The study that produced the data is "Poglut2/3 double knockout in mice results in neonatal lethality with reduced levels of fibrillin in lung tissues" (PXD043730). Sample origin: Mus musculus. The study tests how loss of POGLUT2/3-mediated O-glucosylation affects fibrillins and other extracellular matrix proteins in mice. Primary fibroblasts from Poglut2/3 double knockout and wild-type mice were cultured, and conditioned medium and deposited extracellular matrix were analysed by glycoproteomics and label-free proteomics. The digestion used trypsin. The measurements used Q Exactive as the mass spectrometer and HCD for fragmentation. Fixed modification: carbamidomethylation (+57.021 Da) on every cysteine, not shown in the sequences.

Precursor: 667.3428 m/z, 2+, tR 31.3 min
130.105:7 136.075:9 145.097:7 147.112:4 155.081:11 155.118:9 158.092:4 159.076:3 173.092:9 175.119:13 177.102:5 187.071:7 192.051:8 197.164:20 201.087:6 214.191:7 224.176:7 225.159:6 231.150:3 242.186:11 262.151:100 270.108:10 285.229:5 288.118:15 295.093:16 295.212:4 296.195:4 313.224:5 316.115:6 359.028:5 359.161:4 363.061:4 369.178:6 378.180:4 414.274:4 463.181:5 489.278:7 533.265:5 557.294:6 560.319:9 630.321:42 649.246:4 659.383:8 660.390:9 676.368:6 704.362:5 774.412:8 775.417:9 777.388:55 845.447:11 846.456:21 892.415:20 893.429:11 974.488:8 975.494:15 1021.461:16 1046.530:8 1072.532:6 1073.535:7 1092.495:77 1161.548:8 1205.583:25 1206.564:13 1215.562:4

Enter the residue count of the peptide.
12 residues long.

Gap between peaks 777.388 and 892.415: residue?
They sit 115.027 apart, and that matches aspartate (D) (residue mass 115.027).

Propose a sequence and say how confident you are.
KIAEDFPGVDSR 99%

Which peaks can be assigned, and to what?
ion	m/z
internal PG	155.081
y1-NH3+	158.092
y1+	175.119
internal AE	201.087
a2+	214.191
b2-H2O+	224.176
b2-NH3+	225.159
b2+	242.186
y2+	262.151
a3+	285.229
b3-H2O+	295.212
b3-NH3+	296.195
b3+	313.224
internal AED	316.115
internal PGVD	369.178
internal AEDF	463.181
y5+	533.265
b5+	557.294
y6+	630.321
a6+	676.368
b6+	704.362
y7+	777.388
y8+	892.415
y9+	1021.461
b10+	1072.532
b10+ isotope	1073.535
y10+	1092.495
y11+	1205.583
Another precursor seems to contribute: ATDAEADVASLNR [z=2] - b2+ 173.092, b3+ 288.118, y4+ 489.278, y5+ 560.319, y6+ 659.383, y7+ 774.412, y8+ 845.447, y9+ 974.488